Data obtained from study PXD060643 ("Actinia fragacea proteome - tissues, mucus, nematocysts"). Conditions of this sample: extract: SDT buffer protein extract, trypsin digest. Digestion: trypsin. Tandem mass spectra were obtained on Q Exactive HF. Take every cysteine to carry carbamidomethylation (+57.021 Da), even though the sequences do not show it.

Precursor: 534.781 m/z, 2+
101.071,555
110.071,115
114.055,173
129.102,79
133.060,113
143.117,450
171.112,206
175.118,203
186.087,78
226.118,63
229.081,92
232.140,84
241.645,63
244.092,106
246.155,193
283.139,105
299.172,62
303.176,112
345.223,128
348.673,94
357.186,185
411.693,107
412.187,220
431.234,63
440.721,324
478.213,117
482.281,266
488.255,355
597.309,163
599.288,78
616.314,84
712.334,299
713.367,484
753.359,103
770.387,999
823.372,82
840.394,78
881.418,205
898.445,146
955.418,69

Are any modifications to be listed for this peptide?
None.

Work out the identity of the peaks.
y1 +R (175.118) | y2 +G (232.140) | y3 +A (303.176) | y4 +Q (431.234) | y5 +G (488.255) | y6 +Q (616.314) | y7 +P (713.367) | y7^2+ (357.186) | y8 +G (770.387) | y9 +Q (898.445) | b2 +GL (171.112) | b3 +Q (299.172) | y6-NH3 (599.288) | y7-NH3^2+ (348.673) | y8-NH3 (753.359) | y9-NH3 (881.418) | a2 (143.117) | int(QG) (186.087) | int(PQ) (226.118) | int(QGP) (283.139) | imm. Q (101.071)

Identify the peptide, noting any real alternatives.
GLQGPQGQAGR
Confidence: 99%

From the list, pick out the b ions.
b2 and b3.